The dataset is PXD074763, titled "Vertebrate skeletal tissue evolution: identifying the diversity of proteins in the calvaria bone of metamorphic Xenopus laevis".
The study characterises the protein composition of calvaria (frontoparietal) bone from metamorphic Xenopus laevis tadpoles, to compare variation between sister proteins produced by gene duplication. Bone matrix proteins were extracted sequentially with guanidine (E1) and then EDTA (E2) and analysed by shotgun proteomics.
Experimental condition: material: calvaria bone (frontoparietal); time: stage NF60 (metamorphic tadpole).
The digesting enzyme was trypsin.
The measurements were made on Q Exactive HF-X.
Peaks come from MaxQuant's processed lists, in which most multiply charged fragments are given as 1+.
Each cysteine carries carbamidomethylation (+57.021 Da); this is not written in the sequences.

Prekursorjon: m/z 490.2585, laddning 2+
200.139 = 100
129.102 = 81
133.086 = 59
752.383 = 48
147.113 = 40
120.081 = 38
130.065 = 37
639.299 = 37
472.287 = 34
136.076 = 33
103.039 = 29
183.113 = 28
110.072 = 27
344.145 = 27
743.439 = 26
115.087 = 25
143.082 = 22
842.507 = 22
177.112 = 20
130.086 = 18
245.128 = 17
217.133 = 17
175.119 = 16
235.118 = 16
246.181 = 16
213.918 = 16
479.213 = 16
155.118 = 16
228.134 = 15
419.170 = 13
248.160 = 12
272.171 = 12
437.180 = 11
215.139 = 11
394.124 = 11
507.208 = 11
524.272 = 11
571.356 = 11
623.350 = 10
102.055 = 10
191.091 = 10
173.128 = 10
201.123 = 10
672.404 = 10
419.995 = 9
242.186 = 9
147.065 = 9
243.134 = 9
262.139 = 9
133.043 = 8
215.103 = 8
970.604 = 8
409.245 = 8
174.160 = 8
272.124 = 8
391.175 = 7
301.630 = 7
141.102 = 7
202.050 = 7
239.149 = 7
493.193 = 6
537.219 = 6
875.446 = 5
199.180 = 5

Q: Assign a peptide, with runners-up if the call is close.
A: NLLDDYVK
Conf.: 0.99

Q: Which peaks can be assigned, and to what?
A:
129.102 → y1-H2O
130.086 → y1-NH3
136.076 → imm(Y)
147.113 → y1
200.139 → a2
228.134 → b2
246.181 → y2
344.145 → internal LDD
394.124 → internal DDY
409.245 → y3
493.193 → internal DDYV
507.208 → internal LDDY
524.272 → y4
639.299 → y5
752.383 → y6

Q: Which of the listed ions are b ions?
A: b2.

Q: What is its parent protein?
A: Plasminogen (LOC108717414, A0A8J1KUK1), residues 19 to 26; it is shared, with other genes numbering 1.